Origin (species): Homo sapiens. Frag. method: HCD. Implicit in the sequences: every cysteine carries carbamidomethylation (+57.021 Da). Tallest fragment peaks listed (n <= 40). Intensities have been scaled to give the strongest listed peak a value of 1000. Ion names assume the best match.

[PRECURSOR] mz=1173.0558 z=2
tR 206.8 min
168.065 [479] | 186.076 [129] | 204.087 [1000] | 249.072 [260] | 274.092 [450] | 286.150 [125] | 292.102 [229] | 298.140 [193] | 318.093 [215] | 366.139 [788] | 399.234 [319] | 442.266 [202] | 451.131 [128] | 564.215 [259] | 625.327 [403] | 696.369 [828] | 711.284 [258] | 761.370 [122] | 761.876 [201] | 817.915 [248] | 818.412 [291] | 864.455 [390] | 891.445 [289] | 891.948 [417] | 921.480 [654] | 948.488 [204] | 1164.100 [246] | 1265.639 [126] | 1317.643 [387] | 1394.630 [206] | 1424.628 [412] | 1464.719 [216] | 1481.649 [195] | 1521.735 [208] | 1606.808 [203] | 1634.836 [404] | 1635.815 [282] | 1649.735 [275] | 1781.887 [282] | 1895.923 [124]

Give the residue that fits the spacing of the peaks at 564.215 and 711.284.
Subtraction gives 147.069, which matches the residue mass of phenylalanine (F) (147.068).

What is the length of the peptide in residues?
Its length is 22 residues.

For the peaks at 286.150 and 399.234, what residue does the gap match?
Gap: 113.084 | Match: leucine or isoleucine (L/I) | Residue mass: 113.084

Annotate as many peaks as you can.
{"249.072": "y(2)", "451.131": "y(4)", "564.215": "y(5)", "711.284": "y(6)", "1424.628": "y(13)", "1481.649": "y(14)", "1649.735": "y(16)", "286.150": "b(2)", "399.234": "b(3)", "625.327": "b(5)", "696.369": "b(6)", "864.455": "b(8)", "921.480": "b(9)", "1317.643": "b(13)", "1464.719": "b(14)", "1521.735": "b(15)", "761.370": "b(15)^2+", "817.915": "b(16)^2+", "1781.887": "b(17)", "891.445": "b(17)^2+", "298.140": "internal PEA", "318.093": "internal SDD", "761.876": "b(15)^2+ isotope", "818.412": "b(16)^2+ isotope", "891.948": "b(17)^2+ isotope"}

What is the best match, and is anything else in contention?
#1 ERIPEAPAGPPSDFGLFLSDDD: confident

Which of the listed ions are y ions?
y2, y4, y5, y6, y13, y14 and y16.

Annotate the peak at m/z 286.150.
The peak at m/z 286.150 is assigned to b(2), which represents the first 2 residues (ER), charge 1+.